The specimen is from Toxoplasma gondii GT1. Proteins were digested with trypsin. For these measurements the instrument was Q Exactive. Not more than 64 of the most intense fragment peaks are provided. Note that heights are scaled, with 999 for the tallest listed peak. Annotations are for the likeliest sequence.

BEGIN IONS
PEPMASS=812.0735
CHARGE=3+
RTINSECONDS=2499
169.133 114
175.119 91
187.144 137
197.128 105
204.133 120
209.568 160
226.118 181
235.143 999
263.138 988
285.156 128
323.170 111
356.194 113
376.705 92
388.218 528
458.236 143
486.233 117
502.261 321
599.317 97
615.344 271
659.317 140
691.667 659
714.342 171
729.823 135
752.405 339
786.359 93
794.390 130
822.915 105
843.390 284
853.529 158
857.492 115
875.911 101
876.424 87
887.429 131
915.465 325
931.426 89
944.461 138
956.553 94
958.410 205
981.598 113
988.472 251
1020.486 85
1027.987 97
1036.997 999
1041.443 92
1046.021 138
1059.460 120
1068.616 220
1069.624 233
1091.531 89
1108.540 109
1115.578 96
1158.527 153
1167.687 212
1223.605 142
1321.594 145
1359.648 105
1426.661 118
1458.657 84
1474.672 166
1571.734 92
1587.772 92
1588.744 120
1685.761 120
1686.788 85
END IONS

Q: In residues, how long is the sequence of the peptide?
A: 21 residues long.

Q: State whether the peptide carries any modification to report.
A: No.

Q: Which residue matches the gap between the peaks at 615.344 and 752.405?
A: Spacing 137.061 -> histidine (H), residue mass 137.059.

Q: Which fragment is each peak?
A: 204.133: y2, 388.218: y4, 502.261: y5, 615.344: y6, 752.405: y7, 376.705: y7^2+, 915.465: y8, 458.236: y8^2+, 1115.578: y10, 1359.648: y12, 1474.672: y13, 1587.772: y14, 794.390: y14^2+, 875.911: y15^2+, 988.472: y17^2+, 1036.997: y18^2+, 691.667: y18^3+, 263.138: b2, 931.426: y16-17^2+, 1027.987: y18-18^2+, 235.143: a2, 169.133: internal-VP-28, 197.128: internal-VP, 226.118: internal-PQ, 323.170: internal-PPQ, 486.233: internal-PPQY, 599.317: internal-PPQYL, 714.342: internal-PPQYLD

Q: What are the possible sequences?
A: YVVPPQYLDEDTVYHLNPSGK - very high, 99%